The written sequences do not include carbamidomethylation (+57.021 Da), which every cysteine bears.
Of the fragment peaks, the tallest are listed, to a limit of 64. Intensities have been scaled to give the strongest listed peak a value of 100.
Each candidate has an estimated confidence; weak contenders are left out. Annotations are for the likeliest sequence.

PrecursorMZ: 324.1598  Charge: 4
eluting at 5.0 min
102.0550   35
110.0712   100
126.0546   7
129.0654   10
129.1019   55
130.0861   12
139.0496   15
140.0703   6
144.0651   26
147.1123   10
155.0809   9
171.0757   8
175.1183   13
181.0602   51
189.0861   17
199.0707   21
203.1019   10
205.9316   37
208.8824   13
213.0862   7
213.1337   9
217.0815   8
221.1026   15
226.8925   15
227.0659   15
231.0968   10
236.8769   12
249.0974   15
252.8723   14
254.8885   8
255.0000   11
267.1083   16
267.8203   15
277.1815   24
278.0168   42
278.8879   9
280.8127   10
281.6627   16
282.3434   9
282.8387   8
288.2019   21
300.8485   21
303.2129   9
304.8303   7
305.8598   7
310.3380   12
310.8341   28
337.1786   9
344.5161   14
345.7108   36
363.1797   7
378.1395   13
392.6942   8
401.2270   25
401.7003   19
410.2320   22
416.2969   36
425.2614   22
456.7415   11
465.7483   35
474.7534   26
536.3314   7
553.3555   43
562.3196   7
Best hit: unknown

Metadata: Sample source (organism): Mus musculus. Sample details: genotype: wild type; treatment: IgG control pull-down. The digesting enzyme was trypsin. Acquired on Q Exactive with HCD.